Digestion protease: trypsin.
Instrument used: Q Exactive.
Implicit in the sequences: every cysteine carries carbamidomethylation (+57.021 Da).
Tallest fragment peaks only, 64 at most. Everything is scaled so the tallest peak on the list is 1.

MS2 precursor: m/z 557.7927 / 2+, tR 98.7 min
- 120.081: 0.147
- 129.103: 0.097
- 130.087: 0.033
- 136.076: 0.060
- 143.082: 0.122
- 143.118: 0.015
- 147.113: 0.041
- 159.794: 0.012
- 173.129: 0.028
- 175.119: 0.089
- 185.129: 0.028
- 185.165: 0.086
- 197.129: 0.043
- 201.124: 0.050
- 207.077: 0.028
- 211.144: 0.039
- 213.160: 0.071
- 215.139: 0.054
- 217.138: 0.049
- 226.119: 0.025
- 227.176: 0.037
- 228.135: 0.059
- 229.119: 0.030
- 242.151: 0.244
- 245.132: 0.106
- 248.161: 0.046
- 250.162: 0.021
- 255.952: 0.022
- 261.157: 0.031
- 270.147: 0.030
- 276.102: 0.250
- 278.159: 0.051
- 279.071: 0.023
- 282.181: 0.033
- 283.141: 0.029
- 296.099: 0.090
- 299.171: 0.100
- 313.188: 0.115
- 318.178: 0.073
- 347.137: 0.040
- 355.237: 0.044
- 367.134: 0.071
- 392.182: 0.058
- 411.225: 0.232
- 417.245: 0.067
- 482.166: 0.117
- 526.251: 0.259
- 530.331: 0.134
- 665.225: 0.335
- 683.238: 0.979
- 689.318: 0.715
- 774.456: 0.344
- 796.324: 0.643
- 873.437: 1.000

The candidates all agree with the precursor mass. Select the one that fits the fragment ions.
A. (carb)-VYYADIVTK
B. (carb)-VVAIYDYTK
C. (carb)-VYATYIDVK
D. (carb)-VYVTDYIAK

Which one? B, (carb)-VVAIYDYTK. Count of matched b and y ions: 3 for A, 9 for B, 2 for C and 2 for D.

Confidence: fairly confident
Assignments: 147.113 y1, 248.161 y2, 411.225 y3, 526.251 y4, 689.318 y5, 873.437 y7, 143.082 b1, 242.151 b2, 313.188 b3, 129.103 y1-H2O, 130.087 y1-NH3, 392.182 internal IYD, 136.076 Y immonium